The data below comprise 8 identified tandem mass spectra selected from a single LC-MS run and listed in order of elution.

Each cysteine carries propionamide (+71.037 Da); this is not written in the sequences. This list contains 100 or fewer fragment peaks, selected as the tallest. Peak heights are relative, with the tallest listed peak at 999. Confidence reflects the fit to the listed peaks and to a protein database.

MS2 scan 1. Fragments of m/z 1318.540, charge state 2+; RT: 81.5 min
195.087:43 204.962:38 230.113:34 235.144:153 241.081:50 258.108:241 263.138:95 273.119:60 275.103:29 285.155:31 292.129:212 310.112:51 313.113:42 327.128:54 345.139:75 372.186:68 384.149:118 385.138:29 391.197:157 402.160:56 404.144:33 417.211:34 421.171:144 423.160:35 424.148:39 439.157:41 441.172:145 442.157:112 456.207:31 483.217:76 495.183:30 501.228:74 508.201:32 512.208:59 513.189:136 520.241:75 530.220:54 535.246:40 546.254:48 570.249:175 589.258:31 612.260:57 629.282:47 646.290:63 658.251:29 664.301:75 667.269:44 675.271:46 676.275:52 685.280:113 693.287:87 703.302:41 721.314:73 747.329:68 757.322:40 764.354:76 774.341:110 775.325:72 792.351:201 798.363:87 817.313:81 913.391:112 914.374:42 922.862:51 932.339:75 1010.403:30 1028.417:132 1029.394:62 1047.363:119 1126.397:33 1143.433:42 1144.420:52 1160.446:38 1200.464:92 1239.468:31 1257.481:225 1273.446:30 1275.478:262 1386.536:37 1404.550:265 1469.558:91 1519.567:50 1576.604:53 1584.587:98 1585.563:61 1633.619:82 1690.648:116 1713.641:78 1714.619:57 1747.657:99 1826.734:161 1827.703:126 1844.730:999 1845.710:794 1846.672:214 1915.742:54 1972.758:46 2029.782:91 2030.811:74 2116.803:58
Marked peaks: 195.087 internal-GH, 230.113 internal-QE-CO, 235.144 a(2), 258.108 internal-QE, 263.138 b(2), 273.119 internal-SGGA, 292.129 internal-YQ, 310.112 internal-DGH, 327.128 internal-QES-H2O, 345.139 internal-QES, 391.197 b(3), 402.160 internal-QESG, 421.171 internal-YQE, 439.157 internal-GHDE, 441.172 internal-PGGGGD, 508.201 internal-YQES, 520.241 b(4), 570.249 y(5), 589.258 b(5)-H2O, 646.290 b(6)-H2O, 664.301 b(6), 667.269 y(6)-H2O, 685.280 y(6), 703.302 b(7)-H2O, 721.314 b(7), 764.354 a(8), 774.341 b(8)-H2O, 775.325 b(8)-NH3, 792.351 b(8), 798.363 y(7), 817.313 y(16)^2, 913.391 y(8), 922.862 y(19)^2, 1010.403 y(9)-H2O, 1028.417 y(9), 1143.433 y(10), 1200.464 y(11), 1239.468 y(12)-H2O, 1257.481 y(12), 1386.536 y(13)-H2O, 1404.550 y(13), 1519.567 y(14), 1576.604 y(15), 1633.619 y(16), 1690.648 y(17), 1747.657 y(18), 1826.734 y(19)-H2O, 1844.730 y(19), 1915.742 y(20), 1972.758 y(21), 2029.782 y(22), 2116.803 y(23)
Proposed sequence: VYQESGGAPGGGGDFGGDDDLDGHDEL (near certain)

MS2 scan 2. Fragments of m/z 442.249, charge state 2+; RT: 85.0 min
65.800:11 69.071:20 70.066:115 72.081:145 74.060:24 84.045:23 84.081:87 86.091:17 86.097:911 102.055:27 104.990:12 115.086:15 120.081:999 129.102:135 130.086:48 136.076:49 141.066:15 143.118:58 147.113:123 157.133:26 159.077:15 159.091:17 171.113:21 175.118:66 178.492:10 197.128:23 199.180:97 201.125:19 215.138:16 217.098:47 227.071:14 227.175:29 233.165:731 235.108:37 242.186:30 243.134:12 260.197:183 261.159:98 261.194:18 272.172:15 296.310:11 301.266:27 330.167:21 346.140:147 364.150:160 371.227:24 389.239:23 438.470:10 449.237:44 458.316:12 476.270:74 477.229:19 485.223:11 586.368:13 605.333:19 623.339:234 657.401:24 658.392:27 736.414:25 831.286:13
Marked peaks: 84.045 imm(E-H2O), 84.081 imm(K-NH3), 86.097 imm(L/I), 102.055 imm(E), 120.081 imm(F), 129.102 y(1)-H2O, 130.086 y(1)-NH3, 147.113 y(1), 215.138 internal-EI-CO, 217.098 internal-FS-H2O, 233.165 a(2), 235.108 internal-FS, 242.186 y(2)-H2O, 243.134 internal-EI, 260.197 y(2), 261.159 b(2), 330.167 internal-SEI, 346.140 internal-FSE-H2O, 364.150 internal-FSE, 371.227 y(3)-H2O, 389.239 y(3), 476.270 y(4), 605.333 y(5)-H2O, 623.339 y(5)
Proposed sequence: FIFSEIK (near certain)

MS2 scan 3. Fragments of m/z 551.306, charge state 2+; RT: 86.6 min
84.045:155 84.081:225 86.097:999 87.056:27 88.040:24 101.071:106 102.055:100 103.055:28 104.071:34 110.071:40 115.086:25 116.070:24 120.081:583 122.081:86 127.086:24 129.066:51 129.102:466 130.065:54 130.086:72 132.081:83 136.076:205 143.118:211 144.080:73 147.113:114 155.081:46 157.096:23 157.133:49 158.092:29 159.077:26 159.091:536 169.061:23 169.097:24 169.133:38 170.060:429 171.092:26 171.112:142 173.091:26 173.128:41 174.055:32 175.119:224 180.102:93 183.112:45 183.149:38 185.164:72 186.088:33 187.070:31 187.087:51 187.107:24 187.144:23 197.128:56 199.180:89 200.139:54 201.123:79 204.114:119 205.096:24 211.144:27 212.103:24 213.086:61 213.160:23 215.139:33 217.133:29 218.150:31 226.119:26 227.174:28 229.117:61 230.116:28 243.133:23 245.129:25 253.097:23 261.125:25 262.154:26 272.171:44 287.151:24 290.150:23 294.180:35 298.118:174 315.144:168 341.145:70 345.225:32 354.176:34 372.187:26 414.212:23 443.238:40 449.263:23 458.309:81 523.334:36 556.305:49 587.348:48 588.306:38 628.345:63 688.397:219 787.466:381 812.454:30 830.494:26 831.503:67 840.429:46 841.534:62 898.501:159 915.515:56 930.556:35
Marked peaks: 84.045 imm(E-H2O), 86.097 imm(L/I), 101.071 imm(Q), 102.055 imm(E), 158.092 y(1)-NH3, 159.091 imm(W), 175.119 y(1), 287.151 a(2), 294.180 y(5)^2, 298.118 b(2)-NH3, 315.144 b(2), 345.225 y(3), 414.212 b(3), 449.263 y(8)-H2O^2, 458.309 y(4), 587.348 y(5), 688.397 y(6), 787.466 y(7), 898.501 y(8)-NH3, 915.515 y(8)
Proposed sequence: WQVTELAVR (near certain)

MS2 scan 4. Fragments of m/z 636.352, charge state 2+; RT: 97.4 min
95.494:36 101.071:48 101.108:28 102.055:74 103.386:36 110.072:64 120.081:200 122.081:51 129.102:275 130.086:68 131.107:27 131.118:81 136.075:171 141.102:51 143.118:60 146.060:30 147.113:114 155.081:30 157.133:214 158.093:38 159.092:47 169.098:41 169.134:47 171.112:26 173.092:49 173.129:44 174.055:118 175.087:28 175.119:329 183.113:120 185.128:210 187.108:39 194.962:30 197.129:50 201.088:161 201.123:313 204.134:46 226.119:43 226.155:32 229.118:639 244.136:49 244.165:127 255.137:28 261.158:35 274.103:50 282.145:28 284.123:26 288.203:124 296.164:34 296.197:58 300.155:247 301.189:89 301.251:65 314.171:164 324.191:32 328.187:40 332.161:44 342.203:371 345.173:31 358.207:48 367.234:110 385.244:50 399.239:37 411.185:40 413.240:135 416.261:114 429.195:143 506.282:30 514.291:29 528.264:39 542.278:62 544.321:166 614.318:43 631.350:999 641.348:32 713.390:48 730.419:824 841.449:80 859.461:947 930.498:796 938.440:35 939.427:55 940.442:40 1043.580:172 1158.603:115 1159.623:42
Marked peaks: 101.071 imm(Q), 102.055 imm(E), 157.133 internal-LA-CO, 158.093 y(1)-NH3, 169.098 internal-VS-H2O, 173.092 internal-AE-CO, 175.119 y(1), 185.128 internal-LA, 187.108 internal-VS, 201.088 internal-AE, 201.123 a(2), 229.118 b(2), 288.203 y(2), 300.155 internal-DLA, 314.171 internal-LAE, 324.191 b(3)-H2O, 342.203 b(3), 385.244 a(4), 399.239 y(3)-NH3, 413.240 b(4), 416.261 y(3), 429.195 internal-DLAE, 542.278 b(5), 544.321 y(4), 614.318 y(5)-NH3, 631.350 y(5), 641.348 b(6), 713.390 y(6)-NH3, 730.419 y(6), 841.449 y(7)-H2O, 859.461 y(7), 930.498 y(8), 1043.580 y(9), 1158.603 y(10)
Proposed sequence: LDLAEVSQQLR (near certain)

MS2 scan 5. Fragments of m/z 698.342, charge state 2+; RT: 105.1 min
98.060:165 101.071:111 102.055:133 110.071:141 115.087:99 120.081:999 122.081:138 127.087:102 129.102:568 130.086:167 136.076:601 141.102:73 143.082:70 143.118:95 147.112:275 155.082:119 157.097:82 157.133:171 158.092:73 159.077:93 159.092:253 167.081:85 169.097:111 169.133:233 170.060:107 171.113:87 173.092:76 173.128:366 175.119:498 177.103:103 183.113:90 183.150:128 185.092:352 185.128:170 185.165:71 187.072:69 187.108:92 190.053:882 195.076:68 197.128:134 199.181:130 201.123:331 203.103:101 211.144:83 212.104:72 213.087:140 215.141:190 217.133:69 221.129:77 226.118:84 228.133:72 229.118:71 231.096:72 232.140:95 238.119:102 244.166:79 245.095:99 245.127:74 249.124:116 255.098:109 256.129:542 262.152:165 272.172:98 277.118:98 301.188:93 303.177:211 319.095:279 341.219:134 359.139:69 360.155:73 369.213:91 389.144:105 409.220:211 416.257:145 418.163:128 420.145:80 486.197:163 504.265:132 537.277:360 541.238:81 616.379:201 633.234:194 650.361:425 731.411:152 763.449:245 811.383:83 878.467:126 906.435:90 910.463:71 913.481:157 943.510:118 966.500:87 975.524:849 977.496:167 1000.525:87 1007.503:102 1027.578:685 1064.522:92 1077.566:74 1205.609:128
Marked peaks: 120.081 imm(F), 157.133 a(2), 158.092 y(1)-NH3, 175.119 y(1), 185.128 b(2), 303.177 y(3), 811.383 y(7), 910.463 y(8), 1000.525 y(10)-CH4SO, 1007.503 y(9), 1064.522 y(10)
Proposed sequence: AIM(+15.99)GPVM(+15.99)DVFGAR (very likely)

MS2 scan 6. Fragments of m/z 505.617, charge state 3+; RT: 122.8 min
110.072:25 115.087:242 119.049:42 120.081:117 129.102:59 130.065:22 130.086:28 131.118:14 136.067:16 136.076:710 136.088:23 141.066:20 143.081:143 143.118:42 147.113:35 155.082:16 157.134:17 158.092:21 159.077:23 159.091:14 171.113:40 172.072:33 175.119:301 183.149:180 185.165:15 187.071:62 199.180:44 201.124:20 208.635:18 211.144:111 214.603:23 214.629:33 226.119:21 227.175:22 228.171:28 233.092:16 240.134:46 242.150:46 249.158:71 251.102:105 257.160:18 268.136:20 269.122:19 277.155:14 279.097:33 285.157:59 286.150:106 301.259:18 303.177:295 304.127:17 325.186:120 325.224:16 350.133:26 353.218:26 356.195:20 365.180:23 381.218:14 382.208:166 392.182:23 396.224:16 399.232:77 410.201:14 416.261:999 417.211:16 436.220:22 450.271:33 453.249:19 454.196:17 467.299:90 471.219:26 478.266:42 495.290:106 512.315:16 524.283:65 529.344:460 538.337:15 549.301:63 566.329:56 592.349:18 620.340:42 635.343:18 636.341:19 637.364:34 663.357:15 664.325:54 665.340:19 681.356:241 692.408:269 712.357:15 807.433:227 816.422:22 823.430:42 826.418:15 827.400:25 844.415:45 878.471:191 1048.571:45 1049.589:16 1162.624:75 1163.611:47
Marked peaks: 115.087 a(2), 136.076 imm(Y), 143.081 b(2), 143.118 internal-GL-CO, 158.092 y(1)-NH3, 159.077 internal-AD-CO, 171.113 internal-GL, 172.072 internal-NG, 175.119 y(1), 183.149 internal-PL-CO, 187.071 internal-AD, 199.180 internal-II-CO, 208.635 y(3)^2, 211.144 internal-PL, 227.175 internal-II, 240.134 b(3), 242.150 internal-IQ, 249.158 internal-YI-CO, 251.102 internal-DY-CO, 277.155 internal-YI, 279.097 internal-DY, 285.157 internal-LNG, 286.150 y(2)-NH3, 303.177 y(2), 325.186 internal-PLN, 325.224 a(4), 350.133 internal-ADY, 353.218 b(4), 356.195 internal-NGLA, 382.208 internal-PLNG, 392.182 internal-DYI, 396.224 internal-APLN, 399.232 y(3)-NH3, 416.261 y(3), 495.290 internal-PLNGL, 512.315 y(4)-NH3, 524.283 b(6), 529.344 y(4), 566.329 internal-PLNGLA, 620.340 b(7)-NH3, 637.364 b(7), 692.408 y(5), 807.433 y(6), 823.430 b(9), 878.471 y(7), 1048.571 y(9), 1162.624 y(10)
Proposed sequence: AAPLNGLADYIIQR (near certain)

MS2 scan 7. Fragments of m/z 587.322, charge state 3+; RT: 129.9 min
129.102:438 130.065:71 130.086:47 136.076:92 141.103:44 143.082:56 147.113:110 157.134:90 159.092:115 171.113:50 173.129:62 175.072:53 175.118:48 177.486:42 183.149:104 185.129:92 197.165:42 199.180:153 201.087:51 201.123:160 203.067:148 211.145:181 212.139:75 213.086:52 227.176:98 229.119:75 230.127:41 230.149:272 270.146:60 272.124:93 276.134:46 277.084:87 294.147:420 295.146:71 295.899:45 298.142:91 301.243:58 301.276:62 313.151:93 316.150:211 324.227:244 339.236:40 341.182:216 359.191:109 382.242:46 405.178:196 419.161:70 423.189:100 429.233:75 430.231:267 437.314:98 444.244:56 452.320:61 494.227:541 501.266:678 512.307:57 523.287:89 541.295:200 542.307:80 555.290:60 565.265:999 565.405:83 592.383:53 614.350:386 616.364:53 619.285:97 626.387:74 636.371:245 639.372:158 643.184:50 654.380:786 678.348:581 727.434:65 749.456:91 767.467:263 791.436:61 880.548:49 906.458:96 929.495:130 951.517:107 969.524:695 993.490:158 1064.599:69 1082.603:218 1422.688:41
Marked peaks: 129.102 y(1)-H2O, 130.086 y(1)-NH3, 143.082 internal-AA, 147.113 y(1), 157.134 internal-LA-CO, 173.129 internal-IS-CO, 175.072 a(2), 183.149 internal-PI-CO, 185.129 internal-LA, 199.180 internal-IL-CO, 201.087 internal-AE, 201.123 internal-IS, 203.067 b(2), 211.145 internal-PI, 227.176 internal-IL, 229.119 internal-DL, 230.149 y(2)-CH4SO, 272.124 internal-AAE, 277.084 internal-EM(+15.99), 294.147 y(2), 298.142 internal-ISD-H2O, 313.151 b(3)-H2O, 316.150 internal-ISD, 324.227 internal-PIL, 339.236 internal-KPI, 359.191 y(3)-CH4SO, 405.178 y(3)-H2O, 419.161 internal-AAEM(+15.99), 423.189 y(3), 429.233 internal-LISD, 430.231 y(4)-CH4SO, 437.314 internal-PILI, 452.320 internal-KPIL, 494.227 y(4), 501.266 y(5)-CH4SO, 523.287 b(5)-H2O, 541.295 b(5), 565.265 y(5), 614.350 y(6)-CH4SO, 626.387 a(6), 636.371 b(6)-H2O, 639.372 internal-PILISD, 654.380 b(6), 678.348 y(6), 727.434 y(7)-CH4SO, 749.456 b(7)-H2O, 767.467 b(7), 791.436 y(7), 906.458 y(8), 929.495 y(9)-CH4SO, 951.517 b(9)-H2O, 969.524 b(9), 993.490 y(9), 1064.599 b(10)-H2O, 1082.603 b(10)
Proposed sequence: DSKPILISDLLAAEM(+15.99)K (near certain)

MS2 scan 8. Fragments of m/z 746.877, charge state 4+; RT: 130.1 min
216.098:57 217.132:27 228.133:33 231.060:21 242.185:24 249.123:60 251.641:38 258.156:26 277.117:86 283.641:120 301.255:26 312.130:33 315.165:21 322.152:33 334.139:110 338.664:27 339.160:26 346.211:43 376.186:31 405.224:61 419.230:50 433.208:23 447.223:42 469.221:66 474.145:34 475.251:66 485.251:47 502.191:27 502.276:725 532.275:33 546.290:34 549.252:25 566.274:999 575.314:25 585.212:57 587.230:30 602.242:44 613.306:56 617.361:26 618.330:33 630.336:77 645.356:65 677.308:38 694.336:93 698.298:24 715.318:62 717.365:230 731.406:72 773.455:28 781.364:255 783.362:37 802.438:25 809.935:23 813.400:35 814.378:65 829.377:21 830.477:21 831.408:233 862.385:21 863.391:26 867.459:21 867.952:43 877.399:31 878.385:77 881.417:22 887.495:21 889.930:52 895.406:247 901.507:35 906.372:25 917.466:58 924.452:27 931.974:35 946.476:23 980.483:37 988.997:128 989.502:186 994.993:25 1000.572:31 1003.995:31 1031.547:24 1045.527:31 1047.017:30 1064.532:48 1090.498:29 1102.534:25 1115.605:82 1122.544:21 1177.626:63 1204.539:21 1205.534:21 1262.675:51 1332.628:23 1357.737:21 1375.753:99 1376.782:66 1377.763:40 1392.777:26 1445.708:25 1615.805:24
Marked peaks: 216.098 internal-SQ, 228.133 internal-NI, 231.060 internal-DD, 242.185 internal-LK, 249.123 internal-FE-CO, 251.641 y(4)-CH4SO^2, 258.156 y(2)-CH4SO, 277.117 internal-FE, 283.641 y(4)^2, 315.165 internal-INS, 322.152 y(2), 334.139 internal-FEG, 339.160 y(5)-NH3^2, 346.211 b(3), 376.186 internal-VFE, 405.224 y(3)-CH4SO, 433.208 internal-VFEG, 447.223 internal-FEGL, 469.221 y(3), 474.145 internal-DDEN, 475.251 b(4), 502.276 y(4)-CH4SO, 532.275 b(5), 549.252 y(4)-NH3, 566.274 y(4), 617.361 a(6), 630.336 y(5)-CH4SO, 645.356 b(6), 677.308 y(5)-NH3, 694.336 y(5), 717.365 y(6)-CH4SO, 773.455 b(7), 781.364 y(6), 809.935 b(15)^2, 830.477 b(8), 831.408 y(7)-CH4SO, 867.459 b(16)^2, 877.399 y(7)-H2O, 878.385 y(7)-NH3, 887.495 b(9), 895.406 y(7), 931.974 b(17)^2, 980.483 b(18)-NH3^2, 988.997 b(18)^2, 989.502 b(18)^2 iso1, 1000.572 b(10), 1045.527 b(19)^2, 1115.605 b(11), 1122.544 y(9), 1262.675 b(12), 1357.737 b(13)-H2O, 1375.753 b(13)
Proposed sequence: VVFEGLKGGLDFLKDDENINSQPFM(+15.99)R (near certain)

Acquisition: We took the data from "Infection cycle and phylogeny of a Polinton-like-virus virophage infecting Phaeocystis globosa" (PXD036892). Conditions of this sample: method: Q Exactive HF. The peptides come from proteins digested with trypsin. The fragmentation method was HCD.